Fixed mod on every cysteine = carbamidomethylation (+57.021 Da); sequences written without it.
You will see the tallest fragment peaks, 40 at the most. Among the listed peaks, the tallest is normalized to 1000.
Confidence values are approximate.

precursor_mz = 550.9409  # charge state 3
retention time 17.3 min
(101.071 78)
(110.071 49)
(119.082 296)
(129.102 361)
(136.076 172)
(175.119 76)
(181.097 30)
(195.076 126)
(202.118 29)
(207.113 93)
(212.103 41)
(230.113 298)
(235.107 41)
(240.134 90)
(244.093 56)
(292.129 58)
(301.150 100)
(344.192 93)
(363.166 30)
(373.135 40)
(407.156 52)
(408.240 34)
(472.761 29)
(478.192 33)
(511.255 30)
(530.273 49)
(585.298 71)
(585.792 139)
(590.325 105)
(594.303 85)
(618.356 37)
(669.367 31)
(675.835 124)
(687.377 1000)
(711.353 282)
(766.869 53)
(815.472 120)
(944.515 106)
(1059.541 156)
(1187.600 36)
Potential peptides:
- TQAYQDQ[Deamidated]KPGTSGLR (99%)
Mods: deamidation on Q7
Formula: C69H111N21O26
Precursor mass error: -0.0 ppm
Cleavages seen: 9 of 14
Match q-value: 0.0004
Species: Homo sapiens
Order not shown by the fragments: T1-Q2, G10-L14
Annotation:
  687.377 y7
  230.113 b2
  711.353 y13++
  136.076 immonium Y
  1059.541 y10
  585.792 y11-NH3++
  675.835 y12++
  815.472 y8
  944.515 y9
  590.325 y6
  301.150 b3
  344.192 y7++
  207.113 internal-AY-CO
  594.303 y11++
  101.071 immonium Q
  175.119 y1
  585.298 y11-H2O++
  292.129 internal-YQ
  244.093 internal-QD
  766.869 y14-NH3++
  407.156 internal-YQD
  530.273 y10++
  212.103 b2-H2O
  235.107 internal-AY
  373.135 internal-QDQ[Deamidated]
  1187.600 y11
  408.240 y8++
  478.192 internal-AYQD
  669.367 y7-H2O
  363.166 internal-QAY
  202.118 a2
  472.761 y9++

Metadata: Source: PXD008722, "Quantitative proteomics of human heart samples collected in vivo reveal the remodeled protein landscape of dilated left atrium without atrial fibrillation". Organism(s): Homo sapiens. The sample: material: right atrium biopsy; clinical group: mitral valve regurgitation; fraction: 2. The digesting enzyme was trypsin. These are HCD spectra acquired on Q Exactive.